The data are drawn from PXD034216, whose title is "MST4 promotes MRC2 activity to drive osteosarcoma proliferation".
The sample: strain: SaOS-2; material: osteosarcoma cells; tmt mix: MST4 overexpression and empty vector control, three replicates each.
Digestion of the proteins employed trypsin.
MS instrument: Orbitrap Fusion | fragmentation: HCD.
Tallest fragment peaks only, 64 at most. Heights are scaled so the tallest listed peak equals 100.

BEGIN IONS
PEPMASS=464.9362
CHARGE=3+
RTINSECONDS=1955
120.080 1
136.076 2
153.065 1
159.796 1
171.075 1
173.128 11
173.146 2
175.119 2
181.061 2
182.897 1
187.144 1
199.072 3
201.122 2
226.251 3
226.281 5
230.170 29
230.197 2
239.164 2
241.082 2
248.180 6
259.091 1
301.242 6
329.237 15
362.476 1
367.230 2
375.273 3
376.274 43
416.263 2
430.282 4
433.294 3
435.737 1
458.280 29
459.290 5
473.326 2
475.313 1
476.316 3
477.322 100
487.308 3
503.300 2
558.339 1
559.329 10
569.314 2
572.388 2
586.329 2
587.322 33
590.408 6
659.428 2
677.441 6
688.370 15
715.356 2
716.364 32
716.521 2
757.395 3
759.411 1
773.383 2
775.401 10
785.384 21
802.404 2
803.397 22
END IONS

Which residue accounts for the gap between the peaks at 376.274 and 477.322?
The distance between the peaks is 101.048, which fits the residue mass of threonine (T), 101.048.

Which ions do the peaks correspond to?
376.274 (y1 +K(tmt)) | 477.322 (y2 +T) | 239.164 (y2^2+) | 590.408 (y3 +I) | 677.441 (y4 +S) | 329.237 (b1 +(tmt)-V) | 458.280 (b2 +E) | 587.322 (b3 +E) | 716.364 (b4 +E) | 803.397 (b5 +S) | 659.428 (y4-H2O) | 569.314 (b3-H2O) | 785.384 (b5-H2O) | 301.242 (a1) | 430.282 (a2) | 559.329 (a3) | 688.370 (a4) | 775.401 (a5) | 173.128 (internal SI-CO) | 201.122 (internal SI) | 241.082 (internal EE-H2O) | 259.091 (internal EE) | 230.170 (tag ion)

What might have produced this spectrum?
(tmt)-VEEESITK(tmt) (very high, 99%)

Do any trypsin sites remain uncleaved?
Zero.